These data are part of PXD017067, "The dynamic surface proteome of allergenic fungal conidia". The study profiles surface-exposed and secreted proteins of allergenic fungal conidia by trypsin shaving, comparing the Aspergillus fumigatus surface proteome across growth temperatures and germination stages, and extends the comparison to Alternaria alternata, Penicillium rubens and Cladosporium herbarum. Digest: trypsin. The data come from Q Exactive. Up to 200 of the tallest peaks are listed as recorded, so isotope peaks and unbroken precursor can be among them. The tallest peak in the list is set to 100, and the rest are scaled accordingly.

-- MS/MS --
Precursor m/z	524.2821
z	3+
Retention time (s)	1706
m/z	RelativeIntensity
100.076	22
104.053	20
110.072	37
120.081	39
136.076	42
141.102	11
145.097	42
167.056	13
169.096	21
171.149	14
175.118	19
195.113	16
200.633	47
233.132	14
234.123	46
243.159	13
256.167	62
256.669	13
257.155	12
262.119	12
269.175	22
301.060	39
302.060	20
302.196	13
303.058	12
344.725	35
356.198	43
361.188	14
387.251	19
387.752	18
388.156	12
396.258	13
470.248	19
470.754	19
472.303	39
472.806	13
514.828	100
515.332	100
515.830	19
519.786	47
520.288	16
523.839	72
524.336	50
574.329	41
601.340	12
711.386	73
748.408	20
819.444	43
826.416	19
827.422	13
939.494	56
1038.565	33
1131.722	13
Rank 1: ATNFVVIDHGQTLR
Match probability: 0.90
Formula: C69H111N21O21
Calculated mass: 1569.8263 Da
Error: -1.2 ppm
Share of listed intensity explained: 33%
From protein: Tripeptidyl-peptidase sed3 (sed3, Q70GH4)
Assignments: 110.07 = immonium H | 120.08 = immonium F | 145.10 = a2+ | 175.12 = y1+ | 356.20 = y6++ | 361.19 = internal NFV | 470.25 = y8++ | 470.75 = y8++ isotope | 519.79 = y9++ | 520.29 = y9++ isotope | 574.33 = y5+ | 711.39 = y6+ | 826.42 = y7+ | 827.42 = y7+ isotope | 939.49 = y8+ | 1038.57 = y9+